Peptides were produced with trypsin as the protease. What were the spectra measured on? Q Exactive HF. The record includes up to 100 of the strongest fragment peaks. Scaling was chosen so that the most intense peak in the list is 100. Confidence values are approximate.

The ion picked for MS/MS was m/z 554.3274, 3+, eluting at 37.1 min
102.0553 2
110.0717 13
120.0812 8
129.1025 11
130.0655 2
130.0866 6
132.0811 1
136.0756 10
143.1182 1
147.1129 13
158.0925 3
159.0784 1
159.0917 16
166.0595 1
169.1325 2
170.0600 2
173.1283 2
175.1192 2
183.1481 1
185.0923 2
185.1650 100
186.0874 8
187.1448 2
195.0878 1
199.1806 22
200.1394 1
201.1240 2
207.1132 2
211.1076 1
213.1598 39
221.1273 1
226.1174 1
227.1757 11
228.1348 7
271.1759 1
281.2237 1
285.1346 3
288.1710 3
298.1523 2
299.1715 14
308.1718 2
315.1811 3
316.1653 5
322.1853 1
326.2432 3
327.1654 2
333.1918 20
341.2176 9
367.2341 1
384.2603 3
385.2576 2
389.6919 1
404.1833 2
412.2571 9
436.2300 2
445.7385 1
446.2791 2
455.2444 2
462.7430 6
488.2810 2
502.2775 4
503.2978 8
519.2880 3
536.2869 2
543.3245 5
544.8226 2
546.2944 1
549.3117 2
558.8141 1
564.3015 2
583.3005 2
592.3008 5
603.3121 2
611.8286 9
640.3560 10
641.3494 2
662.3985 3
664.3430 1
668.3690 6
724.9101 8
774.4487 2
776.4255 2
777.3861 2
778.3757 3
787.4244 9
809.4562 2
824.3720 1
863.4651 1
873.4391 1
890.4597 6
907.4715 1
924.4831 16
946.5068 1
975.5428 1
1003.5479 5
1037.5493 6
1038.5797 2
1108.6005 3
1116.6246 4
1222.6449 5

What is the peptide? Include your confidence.
LVLLNAIHFHGIWK (99%)

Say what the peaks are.
110.0717 is Imm-H, 120.0812 is Imm-F, 129.1025 is y1-H2O, 130.0866 is y1-NH3, 147.1129 is y1, 158.0925 is NA-CO internal, 159.0917 is Imm-W, 185.1650 is a2, 186.0874 is NA internal, 195.0878 is HG internal, 199.1806 is LL-CO internal, 200.1394 is LN-CO internal, 213.1598 is b2, 227.1757 is LL internal, 228.1348 is LN internal, 285.1346 is HF internal, 299.1715 is LNA internal, 308.1718 is HGI internal, 315.1811 is y2-H2O, 316.1653 is y2-NH3, 322.1853 is AIH internal, 326.2432 is b3, 333.1918 is y2, 341.2176 is LLN internal, 412.2571 is LLNA internal, 436.2300 is NAIH internal, 446.2791 is y3, 462.7430 is y7 2+, 503.2978 is y4, 519.2880 is y8 2+, 546.2944 is y9-NH3 2+, 603.3121 is y10-NH3 2+, 611.8286 is y10 2+, 640.3560 is y5, 668.3690 is y11 2+, 724.9101 is y12 2+, 774.4487 is y13 2+, 787.4244 is y6, 924.4831 is y7, 1108.6005 is y9, 1222.6449 is y10

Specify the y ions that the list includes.
y1, y2, y3, y4, y5, y6, y7, y8, y9, y10, y11, y12 and y13.

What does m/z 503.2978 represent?
The annotation at m/z 503.2978 is y4, which stands for the last 4 residues (GIWK), charge 1+.

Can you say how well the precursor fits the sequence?
m/z calculated: 554.3277. Resulting error: -0.6 ppm.